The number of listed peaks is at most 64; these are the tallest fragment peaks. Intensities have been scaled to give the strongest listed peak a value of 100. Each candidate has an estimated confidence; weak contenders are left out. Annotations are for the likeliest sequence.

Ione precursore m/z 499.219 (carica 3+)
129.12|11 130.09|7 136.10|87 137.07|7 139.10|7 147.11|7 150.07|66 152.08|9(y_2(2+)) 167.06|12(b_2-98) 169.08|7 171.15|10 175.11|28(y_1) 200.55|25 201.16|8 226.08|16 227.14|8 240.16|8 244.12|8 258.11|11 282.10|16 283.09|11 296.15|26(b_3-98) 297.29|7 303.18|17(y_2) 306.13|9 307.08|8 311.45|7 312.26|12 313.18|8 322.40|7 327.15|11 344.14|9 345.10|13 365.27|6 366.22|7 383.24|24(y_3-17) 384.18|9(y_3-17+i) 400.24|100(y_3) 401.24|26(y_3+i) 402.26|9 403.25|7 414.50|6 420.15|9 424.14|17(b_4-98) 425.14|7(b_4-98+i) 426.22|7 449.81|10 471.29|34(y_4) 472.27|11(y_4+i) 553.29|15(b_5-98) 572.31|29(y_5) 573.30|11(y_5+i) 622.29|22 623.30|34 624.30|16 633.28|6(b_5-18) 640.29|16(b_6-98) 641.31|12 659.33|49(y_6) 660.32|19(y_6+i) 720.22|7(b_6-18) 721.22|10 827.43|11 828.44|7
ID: S[+79.9663]PEQESVSTAPQR (near certain, 98%)
Modifications: phosphorylation on S1
Calculated monoisotopic mass: 1494.6352 Da
Explained intensity: 45%
Bond coverage: 6 of 12
From protein: Spartin (Spart, Q8R1X6)

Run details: Species: Mus musculus. The spectra were recorded on Orbitrap Fusion Lumos. MS2 resolution: low (0.5 m/z tolerance).